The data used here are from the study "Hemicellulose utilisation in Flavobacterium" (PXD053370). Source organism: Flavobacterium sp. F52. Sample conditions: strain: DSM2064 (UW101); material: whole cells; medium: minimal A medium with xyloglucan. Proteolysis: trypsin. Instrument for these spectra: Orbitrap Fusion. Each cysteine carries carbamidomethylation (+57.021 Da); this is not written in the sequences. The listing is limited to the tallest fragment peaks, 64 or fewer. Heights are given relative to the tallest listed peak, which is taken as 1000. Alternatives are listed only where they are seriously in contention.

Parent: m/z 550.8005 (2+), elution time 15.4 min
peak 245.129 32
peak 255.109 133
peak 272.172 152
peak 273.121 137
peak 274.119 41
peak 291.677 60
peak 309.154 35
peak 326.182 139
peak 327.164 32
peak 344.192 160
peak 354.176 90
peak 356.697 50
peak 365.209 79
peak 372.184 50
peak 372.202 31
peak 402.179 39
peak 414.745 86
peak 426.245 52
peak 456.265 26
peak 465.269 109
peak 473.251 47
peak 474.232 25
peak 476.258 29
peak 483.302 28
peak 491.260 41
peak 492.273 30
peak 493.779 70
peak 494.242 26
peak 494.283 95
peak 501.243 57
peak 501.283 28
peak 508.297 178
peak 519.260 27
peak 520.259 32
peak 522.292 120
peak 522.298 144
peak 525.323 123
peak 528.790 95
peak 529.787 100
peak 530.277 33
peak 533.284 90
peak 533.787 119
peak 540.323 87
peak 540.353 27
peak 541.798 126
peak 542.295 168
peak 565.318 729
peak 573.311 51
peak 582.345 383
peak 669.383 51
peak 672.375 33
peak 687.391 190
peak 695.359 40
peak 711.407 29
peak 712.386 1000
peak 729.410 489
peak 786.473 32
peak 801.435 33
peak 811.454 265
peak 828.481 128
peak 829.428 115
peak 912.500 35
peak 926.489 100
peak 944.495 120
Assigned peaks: 272.172: y(2) +PR, 525.323: y(4) +PR, 582.345: y(5) +G, 291.677: y(5)(2+), 729.410: y(6) +F, 365.209: y(6)(2+), 828.481: y(7) +V, 414.745: y(7)(2+), 465.269: y(8)(2+) +T, 493.779: y(9)(2+) +G, 522.292: y(10)(2+) +G, 273.121: b(4), 372.184: b(5) +V, 519.260: b(6) +F, 829.428: b(9) +GPR, 926.489: b(10) +P, 508.297: y(4)-17, 565.318: y(5)-17, 712.386: y(6)-17, 356.697: y(6)-17(2+), 811.454: y(7)-17, 912.500: y(8)-17, 456.265: y(8)-18(2+), 255.109: b(4)-18, 354.176: b(5)-18, 501.243: b(6)-18, 344.192: a(5), 491.260: a(6), 801.435: a(9), 541.798: precursor-18(2+), 542.295: precursor-17(2+)
Best match: GGGTVFGPRPR (0.99)
Chemical formula: C48H77N17O13
Calculated mass: 1099.5887 Da
Intensity explained: 73%